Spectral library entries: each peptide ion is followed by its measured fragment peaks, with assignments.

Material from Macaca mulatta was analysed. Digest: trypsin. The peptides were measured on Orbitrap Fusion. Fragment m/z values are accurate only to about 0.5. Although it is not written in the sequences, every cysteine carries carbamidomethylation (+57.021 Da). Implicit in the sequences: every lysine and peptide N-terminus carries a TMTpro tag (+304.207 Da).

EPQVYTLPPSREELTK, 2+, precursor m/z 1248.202
434.30 19% b1 or y1-NH3
451.29 4% y1
552.32 5% y2
665.48 5% y3
730.43 3% a4
758.34 8% b4
759.45 6%
921.46 11% b5
922.40 3% b5 M+1
947.61 4%
1004.53 11% b6-H2O
1005.50 5%
1022.53 11% b6
1023.02 5%
1023.49 10%
1031.52 13%
1032.02 36% y15^2
1032.54 18%
1033.09 7%
1117.58 32% b7-H2O
1118.52 10%
1118.85 4%
1119.52 4%
1135.59 28% b7
1136.21 4%
1136.61 13%
1137.63 5%
1145.86 3%
1166.54 3% y7
1171.90 6%
1173.73 3%
1190.33 3%
1217.76 4%
1226.14 6%
1226.58 8%
1231.34 3%
1232.62 3% b8
1239.48 5%
1263.57 6% y8
1265.23 4%
1342.66 3% y9-H2O
1343.75 10% y9-NH3
1344.59 6% y9-NH3 M+1
1360.78 100% y9
1361.72 60% y9 M+1
1362.27 4%
1362.79 22%
1363.54 5%
1364.55 3%
1473.65 5%
1474.77 5%
1574.84 7% y11
1575.86 8% y11 M+1
1701.79 3% b12
1737.89 15% y12
1738.98 13% y12 M+1
1740.03 7%
1830.89 5% b13
1831.95 5% b13 M+1
1832.94 3%
1836.94 4% y13
1837.93 5% y13 M+1
1944.02 8% b14
1945.02 4% b14 M+1
Posterior probability: 0.99

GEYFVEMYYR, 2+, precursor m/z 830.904
451.19 20%
491.21 19% b2
523.25 15%
546.79 11%
632.21 55% y4
633.21 11% y4 M+1
645.14 11%
651.35 21%
654.24 17% b3
719.05 11%
774.42 10%
801.41 28% b4
803.59 14%
804.35 10%
808.46 9%
809.50 17%
815.50 14%
818.34 15%
818.66 14%
819.22 12%
821.83 20% precursor-H2O^2
847.63 14%
856.88 14%
857.52 11%
860.49 27% y6
900.45 22% b5
913.21 10%
917.30 10%
938.65 11%
943.50 11%
944.74 13%
947.65 12%
951.63 13%
974.89 12%
976.47 41%
976.94 13%
1007.46 17% y7
1015.02 10%
1020.61 11%
1029.49 81% b6
1030.07 13%
1115.52 12%
1160.42 20% b7
1170.42 16% y8
1170.81 9%
1171.40 13%
1299.58 12% y9
1323.56 24% b8
1356.55 14%
1428.63 11%
1431.48 18%
1486.62 14% b9
1498.62 31%
1499.59 55%
1500.55 86%
1501.54 33%
1502.36 14%
1502.74 15%
1503.60 52%
1504.61 49%
1505.60 100%
1506.15 14%
1506.62 83%
1507.61 20%
Posterior probability: 0.99